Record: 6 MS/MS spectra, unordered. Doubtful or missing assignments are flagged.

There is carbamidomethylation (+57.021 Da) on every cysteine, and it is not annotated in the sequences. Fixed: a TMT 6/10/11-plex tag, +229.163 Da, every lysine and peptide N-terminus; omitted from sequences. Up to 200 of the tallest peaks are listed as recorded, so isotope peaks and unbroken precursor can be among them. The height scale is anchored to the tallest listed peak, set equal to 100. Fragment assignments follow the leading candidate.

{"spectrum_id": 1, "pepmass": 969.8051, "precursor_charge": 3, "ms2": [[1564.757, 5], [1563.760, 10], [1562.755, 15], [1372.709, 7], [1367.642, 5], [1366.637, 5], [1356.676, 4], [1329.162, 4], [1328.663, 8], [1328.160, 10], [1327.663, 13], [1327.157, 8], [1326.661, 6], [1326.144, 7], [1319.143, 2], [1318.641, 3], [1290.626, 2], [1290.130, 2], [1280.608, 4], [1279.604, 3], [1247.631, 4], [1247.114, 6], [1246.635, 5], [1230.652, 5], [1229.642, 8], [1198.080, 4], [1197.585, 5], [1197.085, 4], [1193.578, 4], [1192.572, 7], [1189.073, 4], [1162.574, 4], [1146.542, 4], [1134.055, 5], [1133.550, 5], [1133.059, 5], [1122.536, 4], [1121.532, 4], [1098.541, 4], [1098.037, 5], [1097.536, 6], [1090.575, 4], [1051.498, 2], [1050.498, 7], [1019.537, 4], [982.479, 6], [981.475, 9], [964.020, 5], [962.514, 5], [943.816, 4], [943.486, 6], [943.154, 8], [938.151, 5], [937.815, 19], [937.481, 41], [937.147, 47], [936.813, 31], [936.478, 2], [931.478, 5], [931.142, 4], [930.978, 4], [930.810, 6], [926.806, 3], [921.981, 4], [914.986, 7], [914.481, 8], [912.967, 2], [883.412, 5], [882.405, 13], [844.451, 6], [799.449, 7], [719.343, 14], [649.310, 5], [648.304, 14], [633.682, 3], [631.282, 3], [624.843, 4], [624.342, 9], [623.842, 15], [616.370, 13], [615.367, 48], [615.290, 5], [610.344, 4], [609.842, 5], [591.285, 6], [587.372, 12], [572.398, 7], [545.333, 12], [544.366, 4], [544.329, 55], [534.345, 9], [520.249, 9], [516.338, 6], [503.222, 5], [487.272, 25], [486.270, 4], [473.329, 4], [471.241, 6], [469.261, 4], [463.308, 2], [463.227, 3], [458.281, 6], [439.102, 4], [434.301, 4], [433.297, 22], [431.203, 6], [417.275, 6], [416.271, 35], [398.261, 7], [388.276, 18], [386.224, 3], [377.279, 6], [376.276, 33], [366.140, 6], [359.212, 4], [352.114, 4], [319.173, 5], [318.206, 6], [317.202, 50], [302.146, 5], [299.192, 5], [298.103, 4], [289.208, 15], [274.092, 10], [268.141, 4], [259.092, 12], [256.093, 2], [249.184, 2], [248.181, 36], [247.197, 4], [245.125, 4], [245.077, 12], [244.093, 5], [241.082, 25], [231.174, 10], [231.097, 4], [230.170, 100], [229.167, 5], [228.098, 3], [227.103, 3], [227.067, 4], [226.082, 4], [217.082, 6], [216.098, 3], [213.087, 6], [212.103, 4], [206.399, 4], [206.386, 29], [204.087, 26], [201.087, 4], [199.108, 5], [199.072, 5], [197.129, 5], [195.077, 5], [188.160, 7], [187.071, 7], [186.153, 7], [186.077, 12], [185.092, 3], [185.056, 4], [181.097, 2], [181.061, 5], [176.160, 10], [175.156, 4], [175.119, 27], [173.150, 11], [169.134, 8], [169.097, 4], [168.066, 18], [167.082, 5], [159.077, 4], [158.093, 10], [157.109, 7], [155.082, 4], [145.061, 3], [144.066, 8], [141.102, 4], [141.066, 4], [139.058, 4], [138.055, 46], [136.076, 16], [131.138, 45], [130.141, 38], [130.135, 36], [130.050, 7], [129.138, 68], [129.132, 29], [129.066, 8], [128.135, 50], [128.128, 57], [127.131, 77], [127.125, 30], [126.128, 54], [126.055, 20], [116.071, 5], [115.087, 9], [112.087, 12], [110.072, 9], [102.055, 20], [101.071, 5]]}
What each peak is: none
Sequences that fit: no peptide assigned

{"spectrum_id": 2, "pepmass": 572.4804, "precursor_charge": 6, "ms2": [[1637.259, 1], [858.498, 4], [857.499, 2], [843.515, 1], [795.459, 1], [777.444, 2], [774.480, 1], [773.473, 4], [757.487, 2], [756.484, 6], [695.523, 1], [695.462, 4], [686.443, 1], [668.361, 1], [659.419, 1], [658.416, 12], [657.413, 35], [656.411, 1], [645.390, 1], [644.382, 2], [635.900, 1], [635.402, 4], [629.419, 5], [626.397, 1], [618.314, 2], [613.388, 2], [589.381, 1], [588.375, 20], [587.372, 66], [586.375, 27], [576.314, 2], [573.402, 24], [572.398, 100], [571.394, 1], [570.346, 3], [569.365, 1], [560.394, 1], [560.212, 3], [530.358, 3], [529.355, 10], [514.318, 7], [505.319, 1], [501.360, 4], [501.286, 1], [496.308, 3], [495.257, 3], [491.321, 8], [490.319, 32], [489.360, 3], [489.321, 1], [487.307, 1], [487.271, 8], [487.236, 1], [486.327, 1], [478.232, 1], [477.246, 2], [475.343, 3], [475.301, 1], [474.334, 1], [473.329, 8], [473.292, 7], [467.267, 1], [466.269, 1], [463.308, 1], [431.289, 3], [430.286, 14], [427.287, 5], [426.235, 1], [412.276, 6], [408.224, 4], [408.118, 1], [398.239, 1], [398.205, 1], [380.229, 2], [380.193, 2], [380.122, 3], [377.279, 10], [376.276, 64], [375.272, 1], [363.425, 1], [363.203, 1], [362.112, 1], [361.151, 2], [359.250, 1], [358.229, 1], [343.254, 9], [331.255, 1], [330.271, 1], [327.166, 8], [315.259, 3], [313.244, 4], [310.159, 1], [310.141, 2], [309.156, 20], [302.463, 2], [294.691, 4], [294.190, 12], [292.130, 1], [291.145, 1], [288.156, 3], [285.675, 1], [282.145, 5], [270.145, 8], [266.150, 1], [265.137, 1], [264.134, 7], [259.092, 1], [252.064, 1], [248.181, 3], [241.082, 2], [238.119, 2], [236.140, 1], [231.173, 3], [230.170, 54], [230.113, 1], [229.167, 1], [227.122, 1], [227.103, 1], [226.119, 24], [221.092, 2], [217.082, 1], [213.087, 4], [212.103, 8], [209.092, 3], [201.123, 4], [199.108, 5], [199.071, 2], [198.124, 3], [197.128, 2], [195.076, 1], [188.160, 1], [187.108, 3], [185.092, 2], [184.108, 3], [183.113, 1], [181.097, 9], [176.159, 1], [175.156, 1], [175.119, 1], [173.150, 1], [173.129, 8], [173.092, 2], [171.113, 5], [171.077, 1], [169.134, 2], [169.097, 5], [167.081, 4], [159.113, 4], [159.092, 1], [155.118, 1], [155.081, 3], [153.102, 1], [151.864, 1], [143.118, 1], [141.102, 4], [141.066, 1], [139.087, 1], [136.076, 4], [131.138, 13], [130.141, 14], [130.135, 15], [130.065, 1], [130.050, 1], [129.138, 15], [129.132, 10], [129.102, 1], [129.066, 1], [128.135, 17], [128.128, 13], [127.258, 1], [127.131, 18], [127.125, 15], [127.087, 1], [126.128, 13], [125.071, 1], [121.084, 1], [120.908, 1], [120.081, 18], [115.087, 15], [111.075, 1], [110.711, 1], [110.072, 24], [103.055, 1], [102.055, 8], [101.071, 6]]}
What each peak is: none
Sequences that fit: no reliable match

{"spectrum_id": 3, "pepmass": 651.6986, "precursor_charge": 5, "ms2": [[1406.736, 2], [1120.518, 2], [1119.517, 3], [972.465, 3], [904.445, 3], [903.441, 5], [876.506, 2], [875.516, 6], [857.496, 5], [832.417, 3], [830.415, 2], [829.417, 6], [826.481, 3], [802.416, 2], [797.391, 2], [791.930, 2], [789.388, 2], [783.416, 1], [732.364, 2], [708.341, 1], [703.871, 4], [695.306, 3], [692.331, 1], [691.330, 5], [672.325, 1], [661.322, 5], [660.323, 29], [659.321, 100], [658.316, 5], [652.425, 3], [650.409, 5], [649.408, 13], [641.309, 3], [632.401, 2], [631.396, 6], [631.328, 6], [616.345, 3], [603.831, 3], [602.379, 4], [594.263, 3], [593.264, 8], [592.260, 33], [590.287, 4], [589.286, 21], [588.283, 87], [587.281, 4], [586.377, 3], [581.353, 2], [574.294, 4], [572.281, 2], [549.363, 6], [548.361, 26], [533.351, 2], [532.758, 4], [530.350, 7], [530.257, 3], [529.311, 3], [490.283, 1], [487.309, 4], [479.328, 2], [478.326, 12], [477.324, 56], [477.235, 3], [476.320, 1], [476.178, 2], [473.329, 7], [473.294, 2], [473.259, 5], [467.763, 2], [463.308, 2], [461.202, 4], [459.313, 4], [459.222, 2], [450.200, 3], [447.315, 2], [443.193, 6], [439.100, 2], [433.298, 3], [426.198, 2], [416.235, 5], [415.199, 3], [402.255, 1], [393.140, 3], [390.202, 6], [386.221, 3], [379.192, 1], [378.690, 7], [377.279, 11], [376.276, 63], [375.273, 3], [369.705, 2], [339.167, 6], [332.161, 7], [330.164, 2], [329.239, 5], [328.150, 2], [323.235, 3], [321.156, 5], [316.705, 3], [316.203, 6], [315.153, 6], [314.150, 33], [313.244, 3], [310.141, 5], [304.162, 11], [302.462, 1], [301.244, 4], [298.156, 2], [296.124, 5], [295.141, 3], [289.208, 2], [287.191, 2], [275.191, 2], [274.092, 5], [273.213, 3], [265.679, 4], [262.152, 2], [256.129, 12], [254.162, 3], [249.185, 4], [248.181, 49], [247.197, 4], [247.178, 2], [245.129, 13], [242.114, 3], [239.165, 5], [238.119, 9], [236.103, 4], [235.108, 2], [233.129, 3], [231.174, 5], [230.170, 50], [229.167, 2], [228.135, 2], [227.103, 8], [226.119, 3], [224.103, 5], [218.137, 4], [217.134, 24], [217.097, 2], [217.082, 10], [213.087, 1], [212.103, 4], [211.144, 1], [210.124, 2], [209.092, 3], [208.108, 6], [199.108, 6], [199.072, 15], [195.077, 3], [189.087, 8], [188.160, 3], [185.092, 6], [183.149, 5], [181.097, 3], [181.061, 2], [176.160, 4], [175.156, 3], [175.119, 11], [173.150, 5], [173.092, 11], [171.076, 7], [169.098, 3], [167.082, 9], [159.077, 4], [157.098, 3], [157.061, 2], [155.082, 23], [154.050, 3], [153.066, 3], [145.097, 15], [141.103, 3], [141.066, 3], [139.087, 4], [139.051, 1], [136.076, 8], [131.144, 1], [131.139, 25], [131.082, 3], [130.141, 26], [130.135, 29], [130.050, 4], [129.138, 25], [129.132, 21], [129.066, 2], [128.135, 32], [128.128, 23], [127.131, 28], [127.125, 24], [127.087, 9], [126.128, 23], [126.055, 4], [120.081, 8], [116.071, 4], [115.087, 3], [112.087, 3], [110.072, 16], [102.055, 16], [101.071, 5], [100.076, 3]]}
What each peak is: none
Sequences that fit: unassigned

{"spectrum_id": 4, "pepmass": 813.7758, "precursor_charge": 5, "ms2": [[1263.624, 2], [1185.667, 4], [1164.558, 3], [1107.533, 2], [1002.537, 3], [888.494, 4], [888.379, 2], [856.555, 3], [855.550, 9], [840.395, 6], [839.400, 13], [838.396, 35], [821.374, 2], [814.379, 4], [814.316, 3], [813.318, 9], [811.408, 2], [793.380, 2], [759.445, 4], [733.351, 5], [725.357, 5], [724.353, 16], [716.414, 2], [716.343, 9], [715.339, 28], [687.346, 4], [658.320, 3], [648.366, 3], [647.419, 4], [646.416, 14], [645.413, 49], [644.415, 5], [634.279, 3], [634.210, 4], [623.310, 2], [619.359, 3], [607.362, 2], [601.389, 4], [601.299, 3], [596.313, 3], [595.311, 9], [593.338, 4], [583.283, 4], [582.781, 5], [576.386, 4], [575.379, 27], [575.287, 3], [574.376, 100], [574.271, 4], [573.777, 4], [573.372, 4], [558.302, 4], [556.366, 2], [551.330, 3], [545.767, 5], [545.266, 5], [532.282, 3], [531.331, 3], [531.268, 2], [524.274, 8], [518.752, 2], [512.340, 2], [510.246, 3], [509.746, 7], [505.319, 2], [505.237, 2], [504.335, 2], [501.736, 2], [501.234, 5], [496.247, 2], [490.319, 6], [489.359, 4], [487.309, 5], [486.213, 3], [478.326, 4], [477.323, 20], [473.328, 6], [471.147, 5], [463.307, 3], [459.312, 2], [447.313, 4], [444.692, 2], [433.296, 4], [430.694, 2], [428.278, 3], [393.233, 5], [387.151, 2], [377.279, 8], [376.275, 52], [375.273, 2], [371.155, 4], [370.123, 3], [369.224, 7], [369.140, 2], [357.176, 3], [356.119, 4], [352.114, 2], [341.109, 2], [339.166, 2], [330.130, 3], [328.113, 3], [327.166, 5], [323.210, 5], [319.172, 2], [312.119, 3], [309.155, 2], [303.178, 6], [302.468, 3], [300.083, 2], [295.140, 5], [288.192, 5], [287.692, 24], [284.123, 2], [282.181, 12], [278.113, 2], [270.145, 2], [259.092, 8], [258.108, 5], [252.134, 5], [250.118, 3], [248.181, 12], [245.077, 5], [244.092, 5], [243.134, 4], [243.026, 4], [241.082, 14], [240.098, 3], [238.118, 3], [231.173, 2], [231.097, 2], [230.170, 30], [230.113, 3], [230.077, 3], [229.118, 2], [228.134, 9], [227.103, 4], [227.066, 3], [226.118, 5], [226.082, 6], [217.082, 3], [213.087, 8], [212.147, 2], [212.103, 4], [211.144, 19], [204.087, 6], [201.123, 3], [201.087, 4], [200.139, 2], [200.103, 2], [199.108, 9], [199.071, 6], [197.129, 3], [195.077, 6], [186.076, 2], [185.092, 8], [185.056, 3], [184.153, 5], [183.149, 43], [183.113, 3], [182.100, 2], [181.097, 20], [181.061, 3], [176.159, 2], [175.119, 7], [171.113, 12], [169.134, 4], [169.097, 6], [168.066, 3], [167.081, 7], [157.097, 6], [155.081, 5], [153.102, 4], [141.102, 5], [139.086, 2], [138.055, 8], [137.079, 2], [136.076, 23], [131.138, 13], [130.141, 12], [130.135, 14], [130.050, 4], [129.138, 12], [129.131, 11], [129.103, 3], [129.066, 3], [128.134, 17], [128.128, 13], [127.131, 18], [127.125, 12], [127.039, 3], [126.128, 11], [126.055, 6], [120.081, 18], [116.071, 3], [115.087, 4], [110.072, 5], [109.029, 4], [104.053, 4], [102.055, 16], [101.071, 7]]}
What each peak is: none
Sequences that fit: no confident match

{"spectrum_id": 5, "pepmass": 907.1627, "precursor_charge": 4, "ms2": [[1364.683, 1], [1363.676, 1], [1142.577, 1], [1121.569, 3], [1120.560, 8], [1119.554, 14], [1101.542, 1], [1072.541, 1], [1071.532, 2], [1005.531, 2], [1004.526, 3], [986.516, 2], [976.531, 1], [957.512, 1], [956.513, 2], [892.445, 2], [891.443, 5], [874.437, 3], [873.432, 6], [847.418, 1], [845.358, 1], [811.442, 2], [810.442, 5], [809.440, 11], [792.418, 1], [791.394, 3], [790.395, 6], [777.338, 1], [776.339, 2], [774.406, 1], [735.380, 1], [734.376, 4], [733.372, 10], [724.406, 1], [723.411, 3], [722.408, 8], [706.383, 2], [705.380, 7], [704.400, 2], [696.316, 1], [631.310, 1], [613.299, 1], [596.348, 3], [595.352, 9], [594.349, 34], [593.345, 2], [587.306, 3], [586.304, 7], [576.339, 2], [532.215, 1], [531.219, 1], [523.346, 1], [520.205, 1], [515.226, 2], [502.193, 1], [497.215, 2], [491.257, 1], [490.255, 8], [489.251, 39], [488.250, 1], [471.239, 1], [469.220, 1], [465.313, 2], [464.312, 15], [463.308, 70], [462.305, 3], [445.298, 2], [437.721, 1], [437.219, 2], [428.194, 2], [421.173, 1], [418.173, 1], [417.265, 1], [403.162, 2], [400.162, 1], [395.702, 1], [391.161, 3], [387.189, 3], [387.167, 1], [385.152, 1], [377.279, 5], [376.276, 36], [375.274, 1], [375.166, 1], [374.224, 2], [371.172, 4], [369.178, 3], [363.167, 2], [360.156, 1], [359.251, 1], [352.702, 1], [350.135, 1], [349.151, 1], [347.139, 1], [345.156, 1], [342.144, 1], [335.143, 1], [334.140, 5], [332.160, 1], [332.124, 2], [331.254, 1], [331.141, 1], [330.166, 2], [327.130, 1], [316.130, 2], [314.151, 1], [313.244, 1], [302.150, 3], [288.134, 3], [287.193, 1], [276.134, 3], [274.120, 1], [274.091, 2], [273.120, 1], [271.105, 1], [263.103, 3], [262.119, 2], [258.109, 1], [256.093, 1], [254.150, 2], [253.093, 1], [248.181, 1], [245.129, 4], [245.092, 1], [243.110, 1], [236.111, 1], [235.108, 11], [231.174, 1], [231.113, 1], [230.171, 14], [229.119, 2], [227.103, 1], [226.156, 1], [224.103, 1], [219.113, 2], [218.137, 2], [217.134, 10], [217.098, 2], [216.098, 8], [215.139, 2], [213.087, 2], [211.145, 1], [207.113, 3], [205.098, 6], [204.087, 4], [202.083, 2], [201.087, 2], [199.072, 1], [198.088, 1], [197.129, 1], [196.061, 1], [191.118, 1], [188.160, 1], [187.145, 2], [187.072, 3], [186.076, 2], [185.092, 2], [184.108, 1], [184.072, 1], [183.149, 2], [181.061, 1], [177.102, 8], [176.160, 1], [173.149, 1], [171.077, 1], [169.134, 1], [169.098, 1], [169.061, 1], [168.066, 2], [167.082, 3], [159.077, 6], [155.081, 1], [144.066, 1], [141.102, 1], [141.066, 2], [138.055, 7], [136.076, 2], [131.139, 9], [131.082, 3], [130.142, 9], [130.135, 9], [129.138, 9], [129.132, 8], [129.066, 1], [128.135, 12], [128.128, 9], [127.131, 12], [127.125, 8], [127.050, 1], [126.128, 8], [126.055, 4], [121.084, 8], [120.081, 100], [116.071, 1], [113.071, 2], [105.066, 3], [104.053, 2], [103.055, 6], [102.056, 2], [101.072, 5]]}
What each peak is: y1 (376.276), y2 (463.308), y3 (594.349), y4 (722.408), y5 (809.440), y6 (956.513), y7 (1071.532), y8 (1142.577), b1 (287.193), b2 (374.224), b3 (489.251), b4 (586.304), b5 (733.372), b6 (790.395), b7 (891.443), b8 (1004.526), b9 (1119.554), b11 (1363.676), y1-NH3 (359.251), y2-H2O (445.298), y3-H2O (576.339), y4-H2O (704.400), y4-NH3 (705.380), y4-H2O(2+) (352.702), y5-NH3 (792.418), b3-H2O (471.239), b7-H2O (873.432), b8-H2O (986.516), b9-H2O (1101.542), a8 (976.531), int. GT-CO (131.082), int. GT-H2O (141.066), int. GT (159.077), int. EG-H2O (169.061), int. FG-CO (177.102), int. GSG-H2O (184.072), int. DP-CO (185.092), int. EG (187.072), int. TL-CO (187.145), int. FA-CO (191.118), int. TL-H2O (197.129), int. SQ-H2O (198.088), int. AE (201.087), int. GSG (202.083), int. FG (205.098), int. SF-CO (207.113), int. DP (213.087), int. TL (215.139), int. SQ (216.098), int. SF-H2O (217.098), int. PF-CO (217.134), int. FA (219.113), int. LD (229.119), int. SF (235.108), int. PF (245.129), int. AEG (258.109), int. FN (262.119), int. DF (263.103), int. GFA (276.134), int. PFG (302.150), int. EGF-H2O (316.130), int. TLD (330.166), int. SFN-H2O (331.141), int. DFS-H2O (332.124), int. EGF (334.140), int. FSQ-H2O (345.156), int. SQM (347.139), int. SFN (349.151), int. DFS (350.135), int. DPF (360.156), int. FSQ (363.167), int. GTLD (387.189), int. GFAD (391.161), int. ADFS (421.173), int. PFGTLD (631.310), imm(Q) (101.072), imm(E) (102.056), imm(M) (104.053), imm(F) (120.081), cleaved tag (230.171), reporter ion (126.128), reporter ion (127.125), reporter ion (127.131), reporter ion (128.128), reporter ion (128.135), reporter ion (129.132), reporter ion (129.138), reporter ion (130.135), reporter ion (130.142), reporter ion (131.139), imm(F)+i (121.084), int. PF-CO+i (218.137), cleaved tag+i (231.174), int. SF+i (236.111), int. EGF+i (335.143), y1+i (377.279), y2+i (464.312), y2+2i (465.313), b3+i (490.255), b3+2i (491.257), b4+i (587.306), y3+i (595.352), y3+2i (596.348), y4-NH3+i (706.383), y4+i (723.411), y4+2i (724.406), b5+i (734.376), b5+2i (735.380), b6+i (791.394), y5+i (810.442), y5+2i (811.442), b7-H2O+i (874.437), b7+i (892.445), y6+i (957.512), b8+i (1005.531), y7+i (1072.541), b9+i (1120.560), b9+2i (1121.569), b11+i (1364.683)
Sequences that fit: {"GSDPFGTLDPFGSGSFNS(ph)AEGFADFSQMSK": "35%", "GSDPFGTLDPFGS(ph)GSFNSAEGFADFSQMSK": "30%", "GSDPFGTLDPFGSGS(ph)FNSAEGFADFSQMSK": "30%"}
The site of the modification is ambiguous.

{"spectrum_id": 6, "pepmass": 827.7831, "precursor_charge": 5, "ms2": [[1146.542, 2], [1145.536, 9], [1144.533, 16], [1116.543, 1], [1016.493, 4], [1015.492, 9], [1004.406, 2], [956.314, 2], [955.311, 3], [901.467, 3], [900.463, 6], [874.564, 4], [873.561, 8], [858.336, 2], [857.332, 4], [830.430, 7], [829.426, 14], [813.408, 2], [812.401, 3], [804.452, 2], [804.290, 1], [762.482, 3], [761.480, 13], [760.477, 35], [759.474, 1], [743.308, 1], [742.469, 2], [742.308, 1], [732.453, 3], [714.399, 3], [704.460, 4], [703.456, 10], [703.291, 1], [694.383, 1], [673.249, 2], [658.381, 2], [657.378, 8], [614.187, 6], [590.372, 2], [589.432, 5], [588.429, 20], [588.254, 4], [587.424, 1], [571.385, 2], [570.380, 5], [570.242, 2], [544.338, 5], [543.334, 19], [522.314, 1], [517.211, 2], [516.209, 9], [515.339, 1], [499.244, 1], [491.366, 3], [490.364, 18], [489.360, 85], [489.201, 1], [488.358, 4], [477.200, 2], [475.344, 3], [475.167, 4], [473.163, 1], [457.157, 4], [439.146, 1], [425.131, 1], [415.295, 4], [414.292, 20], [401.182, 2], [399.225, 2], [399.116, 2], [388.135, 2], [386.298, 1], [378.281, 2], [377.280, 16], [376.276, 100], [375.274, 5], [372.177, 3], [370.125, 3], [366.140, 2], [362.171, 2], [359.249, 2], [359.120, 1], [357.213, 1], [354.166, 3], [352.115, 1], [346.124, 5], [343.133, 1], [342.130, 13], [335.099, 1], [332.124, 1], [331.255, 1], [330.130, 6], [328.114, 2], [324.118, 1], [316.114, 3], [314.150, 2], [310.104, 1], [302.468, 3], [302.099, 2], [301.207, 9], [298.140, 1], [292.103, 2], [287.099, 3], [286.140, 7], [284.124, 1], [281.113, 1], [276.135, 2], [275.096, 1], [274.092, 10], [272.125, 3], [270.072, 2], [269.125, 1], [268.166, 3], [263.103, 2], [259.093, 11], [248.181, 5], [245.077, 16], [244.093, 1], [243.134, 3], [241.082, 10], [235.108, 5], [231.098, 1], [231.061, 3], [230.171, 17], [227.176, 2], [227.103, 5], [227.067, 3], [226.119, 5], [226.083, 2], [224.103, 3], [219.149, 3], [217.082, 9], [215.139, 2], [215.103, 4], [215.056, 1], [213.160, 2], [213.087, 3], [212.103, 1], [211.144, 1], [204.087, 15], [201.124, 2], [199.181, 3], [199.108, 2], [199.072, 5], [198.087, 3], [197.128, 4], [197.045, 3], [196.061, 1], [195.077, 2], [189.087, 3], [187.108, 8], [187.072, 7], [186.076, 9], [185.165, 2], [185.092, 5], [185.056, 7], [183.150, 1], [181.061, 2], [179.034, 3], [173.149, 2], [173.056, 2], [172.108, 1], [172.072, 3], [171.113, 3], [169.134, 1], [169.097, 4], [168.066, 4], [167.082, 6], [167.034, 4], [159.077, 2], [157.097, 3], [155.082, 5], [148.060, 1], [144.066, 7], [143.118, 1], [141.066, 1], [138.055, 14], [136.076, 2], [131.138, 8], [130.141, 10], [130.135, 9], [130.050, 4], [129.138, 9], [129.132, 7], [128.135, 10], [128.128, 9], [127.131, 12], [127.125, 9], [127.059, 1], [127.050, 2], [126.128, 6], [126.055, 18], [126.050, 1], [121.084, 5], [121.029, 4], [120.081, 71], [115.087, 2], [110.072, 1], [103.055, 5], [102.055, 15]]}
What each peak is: none
Sequences that fit: none found

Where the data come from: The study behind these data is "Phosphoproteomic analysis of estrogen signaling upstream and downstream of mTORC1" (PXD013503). Organism: Homo sapiens. Instrument = Q Exactive.